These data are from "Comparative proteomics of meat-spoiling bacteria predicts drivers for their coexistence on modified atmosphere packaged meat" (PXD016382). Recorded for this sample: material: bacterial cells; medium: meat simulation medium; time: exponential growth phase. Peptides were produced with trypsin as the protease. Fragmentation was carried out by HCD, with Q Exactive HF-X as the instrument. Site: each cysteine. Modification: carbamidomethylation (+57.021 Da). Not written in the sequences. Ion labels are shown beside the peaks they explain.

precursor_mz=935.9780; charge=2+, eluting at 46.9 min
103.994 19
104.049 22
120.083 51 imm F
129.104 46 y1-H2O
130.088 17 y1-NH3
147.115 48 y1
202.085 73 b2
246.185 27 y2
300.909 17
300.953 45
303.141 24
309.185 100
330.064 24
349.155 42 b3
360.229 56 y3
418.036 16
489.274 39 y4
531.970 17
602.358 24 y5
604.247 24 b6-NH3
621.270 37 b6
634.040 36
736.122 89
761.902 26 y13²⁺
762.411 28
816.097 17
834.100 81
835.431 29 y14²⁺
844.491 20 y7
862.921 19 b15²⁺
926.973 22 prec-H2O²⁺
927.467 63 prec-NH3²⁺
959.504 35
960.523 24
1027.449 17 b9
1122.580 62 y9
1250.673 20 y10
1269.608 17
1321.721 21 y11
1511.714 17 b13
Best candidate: SNFSNAKYDELLENVK
P(correct): 0.99
Other candidates: n/a
Modifications: none
Formula: C82H127N21O29
Precursor error: +16.3 ppm
Backbone bonds with an ion: 11 of 15
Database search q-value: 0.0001